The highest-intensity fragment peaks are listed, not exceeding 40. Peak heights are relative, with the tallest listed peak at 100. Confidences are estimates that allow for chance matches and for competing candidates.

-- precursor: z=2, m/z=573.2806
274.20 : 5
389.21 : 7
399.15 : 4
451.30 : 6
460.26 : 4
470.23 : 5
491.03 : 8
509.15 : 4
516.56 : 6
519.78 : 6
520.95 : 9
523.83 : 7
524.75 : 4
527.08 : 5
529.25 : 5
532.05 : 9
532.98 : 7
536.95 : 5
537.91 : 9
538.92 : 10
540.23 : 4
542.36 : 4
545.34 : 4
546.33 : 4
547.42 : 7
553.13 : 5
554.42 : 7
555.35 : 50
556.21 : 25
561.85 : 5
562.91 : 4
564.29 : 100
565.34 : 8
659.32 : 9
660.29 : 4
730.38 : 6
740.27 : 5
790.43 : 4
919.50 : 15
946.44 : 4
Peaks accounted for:
  274.20 y2
  389.21 y3
  659.32 y6
  730.38 y7
  946.44 y9
  399.15 b4-NH3
  527.08 b6-NH3
  740.27 b8-NH3
  564.29 precursor-H2O++
  660.29 y6 M+1
Match: QASEAGNVDVR
Probability: 99%
Molecular formula: C45H76N16O19
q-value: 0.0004
Order not fixed by the main ion series: Q1-A2, S3-E4, G6-V8, V10-R11

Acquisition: Enzyme used for proteolysis: trypsin. Spectra were acquired by CID fragmentation. MS2 resolution: low (0.5 m/z tolerance).